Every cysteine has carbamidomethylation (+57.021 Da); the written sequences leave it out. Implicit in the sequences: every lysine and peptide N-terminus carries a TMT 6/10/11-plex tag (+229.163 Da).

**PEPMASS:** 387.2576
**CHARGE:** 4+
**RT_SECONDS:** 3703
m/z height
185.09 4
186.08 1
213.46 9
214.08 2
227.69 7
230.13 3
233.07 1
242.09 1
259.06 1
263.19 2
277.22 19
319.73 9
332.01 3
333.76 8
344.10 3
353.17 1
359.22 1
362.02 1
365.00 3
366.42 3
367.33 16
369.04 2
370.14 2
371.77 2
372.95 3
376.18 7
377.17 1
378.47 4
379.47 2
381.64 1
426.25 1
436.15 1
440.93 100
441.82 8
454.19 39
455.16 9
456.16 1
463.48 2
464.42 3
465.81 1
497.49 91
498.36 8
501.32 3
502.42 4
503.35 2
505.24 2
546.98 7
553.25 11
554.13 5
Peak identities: 376.18 [y1], 367.33 [y2++], 440.93 [y3++], 497.49 [y4++], 546.98 [y5++], 454.19 [b2], 553.25 [b3], 277.22 [b3++], 333.76 [b4++], 377.17 [y1 isotope], 455.16 [b2 isotope], 554.13 [b3 isotope]
Peptide call: SHVIFKK
Confidence: 0.99
Monoisotopic mass: 1545.0011 Da | Mass error: +0.1 ppm | Cleavages seen: 5 of 6 | Protein: S-arrestin (Sag, P20443) | Position in protein: 10-16 | Observed mass: 1545.001 Da

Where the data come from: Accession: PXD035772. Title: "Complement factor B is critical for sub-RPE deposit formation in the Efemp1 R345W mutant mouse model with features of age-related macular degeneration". The specimen is from Mus musculus. The proteins were cleaved with trypsin. Instrument = Orbitrap Fusion Lumos; fragmentation = CID. Fragment m/z values are accurate only to about 0.5.